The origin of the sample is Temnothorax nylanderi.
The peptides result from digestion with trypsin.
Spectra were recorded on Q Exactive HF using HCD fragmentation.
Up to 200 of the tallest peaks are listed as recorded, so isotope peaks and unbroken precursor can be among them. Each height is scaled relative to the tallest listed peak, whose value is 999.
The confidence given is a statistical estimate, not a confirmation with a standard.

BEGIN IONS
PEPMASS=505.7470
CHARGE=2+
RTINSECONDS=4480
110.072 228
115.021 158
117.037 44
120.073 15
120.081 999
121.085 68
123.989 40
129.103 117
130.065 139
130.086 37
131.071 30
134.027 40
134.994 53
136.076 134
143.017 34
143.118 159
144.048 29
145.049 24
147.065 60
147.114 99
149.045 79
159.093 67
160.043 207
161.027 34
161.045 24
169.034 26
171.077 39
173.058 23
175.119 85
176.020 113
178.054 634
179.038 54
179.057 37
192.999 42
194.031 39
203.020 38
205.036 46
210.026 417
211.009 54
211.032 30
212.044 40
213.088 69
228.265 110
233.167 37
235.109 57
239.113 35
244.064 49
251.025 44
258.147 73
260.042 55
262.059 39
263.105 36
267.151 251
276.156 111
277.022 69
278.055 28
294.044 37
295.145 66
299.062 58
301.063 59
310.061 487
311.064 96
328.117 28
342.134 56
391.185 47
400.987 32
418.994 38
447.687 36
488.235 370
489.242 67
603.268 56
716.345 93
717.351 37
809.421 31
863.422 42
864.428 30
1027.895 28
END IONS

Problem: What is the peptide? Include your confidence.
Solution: FFLDPDEK
Est. probability: 0.99

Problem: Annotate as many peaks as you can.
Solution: 120.081 imm F, 121.085 imm F iso1, 129.103 y1-H2O, 130.086 y1-NH3, 147.114 y1, 258.147 y2-H2O, 267.151 a2, 276.156 y2, 295.145 b2, 328.117 internal-DPD, 342.134 internal-PDE, 391.185 y3, 488.235 y4, 489.242 y4 iso1, 603.268 y5, 716.345 y6, 717.351 y6 iso1, 863.422 y7, 864.428 y7 iso1

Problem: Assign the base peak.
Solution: Identity of m/z 120.081: imm F - the immonium ion of phenylalanine.

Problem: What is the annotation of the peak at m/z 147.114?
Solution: m/z: 147.114 | Ion: y1 | Description: the last residue (K), charge 1+